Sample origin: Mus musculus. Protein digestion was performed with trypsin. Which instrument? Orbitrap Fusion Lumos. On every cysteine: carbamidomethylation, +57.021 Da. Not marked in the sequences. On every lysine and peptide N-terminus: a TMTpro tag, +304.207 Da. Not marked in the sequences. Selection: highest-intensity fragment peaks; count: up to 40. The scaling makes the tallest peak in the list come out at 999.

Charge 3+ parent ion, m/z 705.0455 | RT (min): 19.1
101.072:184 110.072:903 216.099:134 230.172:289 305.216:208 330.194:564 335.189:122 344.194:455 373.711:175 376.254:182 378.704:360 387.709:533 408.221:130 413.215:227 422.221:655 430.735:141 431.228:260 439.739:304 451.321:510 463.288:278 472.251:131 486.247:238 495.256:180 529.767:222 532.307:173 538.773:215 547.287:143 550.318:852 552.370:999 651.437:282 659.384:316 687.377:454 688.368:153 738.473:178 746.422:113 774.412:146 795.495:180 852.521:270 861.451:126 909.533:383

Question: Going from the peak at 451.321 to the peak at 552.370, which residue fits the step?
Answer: gap=101.049; residue=threonine (T); residue mass=101.048

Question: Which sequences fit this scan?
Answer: ASSHSSQSQGGGSVTK
Estimated probability: 0.99

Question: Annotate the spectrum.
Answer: 101.072 = imm. Q, 110.072 = imm. H, 216.099 = SQ internal, 305.216 = whole tag, 335.189 = b(4)-18^2, 344.194 = b(4)^2, 376.254 = b(1), 378.704 = b(5)-18^2, 387.709 = b(5)^2, 422.221 = b(6)-18^2, 431.228 = b(6)^2, 451.321 = y(1), 463.288 = b(2), 486.247 = b(7)-18^2, 495.256 = b(7)^2, 529.767 = b(8)-18^2, 532.307 = b(3)-18, 538.773 = b(8)^2, 550.318 = b(3), 552.370 = y(2), 651.437 = y(3), 659.384 = a(4), 687.377 = b(4), 738.473 = y(4), 746.422 = a(5), 774.412 = b(5), 795.495 = y(5), 852.521 = y(6), 861.451 = b(6), 909.533 = y(7)

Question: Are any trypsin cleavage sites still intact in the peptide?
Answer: No.

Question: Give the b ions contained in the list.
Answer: b1, b2, b3, b4, b5, b6, b7 and b8.

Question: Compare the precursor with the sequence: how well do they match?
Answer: We calculate m/z 705.0425, so the error is +4.3 ppm.

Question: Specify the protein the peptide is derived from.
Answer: Prelamin-A/C (Lmna, P48678), residues 402 to 417.